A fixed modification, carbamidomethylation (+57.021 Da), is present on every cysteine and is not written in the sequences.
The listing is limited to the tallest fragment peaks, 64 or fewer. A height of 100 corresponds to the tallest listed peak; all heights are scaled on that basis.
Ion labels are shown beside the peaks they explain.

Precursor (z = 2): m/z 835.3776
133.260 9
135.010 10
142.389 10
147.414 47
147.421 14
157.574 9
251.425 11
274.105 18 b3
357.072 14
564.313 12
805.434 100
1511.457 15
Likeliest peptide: GSEIQENQFQQM[Oxidation]SK (tentative, 60%)
Neutral mass: 1668.741 Da

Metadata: Species in the dataset: Spodoptera frugiperda and Trichoplusia ni. Sample conditions: strain: High Five; material: cells; extract: tryptic peptides, high pH reversed-phase prefractionated; method: MaxQuant Andromeda peak list, HCD FTMS. Proteolysis: trypsin. These are deconvoluted peaks, so an ion of higher charge, the precursor included, can appear at its 1+ m/z.